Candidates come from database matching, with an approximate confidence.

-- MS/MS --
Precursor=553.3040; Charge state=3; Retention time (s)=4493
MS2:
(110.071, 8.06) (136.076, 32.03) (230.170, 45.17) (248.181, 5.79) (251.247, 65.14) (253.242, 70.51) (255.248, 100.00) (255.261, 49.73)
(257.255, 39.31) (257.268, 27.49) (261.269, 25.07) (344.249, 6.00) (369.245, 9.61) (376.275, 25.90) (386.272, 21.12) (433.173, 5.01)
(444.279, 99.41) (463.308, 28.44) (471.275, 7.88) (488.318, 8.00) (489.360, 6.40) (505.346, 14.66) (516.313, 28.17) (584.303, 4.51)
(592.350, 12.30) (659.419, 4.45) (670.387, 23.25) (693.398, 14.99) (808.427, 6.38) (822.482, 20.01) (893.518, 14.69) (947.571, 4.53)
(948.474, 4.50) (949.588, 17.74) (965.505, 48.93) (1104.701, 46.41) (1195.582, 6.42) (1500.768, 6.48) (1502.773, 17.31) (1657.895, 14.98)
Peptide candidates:
1) [+229.1629]-RFPGYDTESK[+229.1629] (prob. 99%)
Elemental formula: C69[13C]8H118N16[15N]2O22
Calculated monoisotopic mass: 1656.8877 Da
Precursor mass error: +1.5 ppm
Share of listed intensity explained: 33%
Backbone bonds with an ion: 6 of 9
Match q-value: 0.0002
Neutral mass: 1656.890 Da
Explained peaks: Imm-Y at 136.076, intact tag at 230.170, y1 at 376.275, b1 at 386.272, int. PGYD at 433.173, y2 at 463.308, a2 at 505.346, b2-NH3 at 516.313, y3 at 592.350, b4-NH3 at 670.387, y4 at 693.398, y5 at 808.427, b6-NH3 at 948.474, b6 at 965.505, precursor at 1657.895

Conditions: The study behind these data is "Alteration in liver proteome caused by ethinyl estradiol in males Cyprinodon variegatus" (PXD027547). Organism of origin: Cyprinodon variegatus. Experimental condition: run type: fraction series; material: liver; sex: male; TMT mix: 5 ethinyl estradiol 100 ng/L pools and 5 solvent control (DMSO) pools; time: 7 days exposure. Cleavage enzyme: trypsin. Run on LTQ Orbitrap Elite.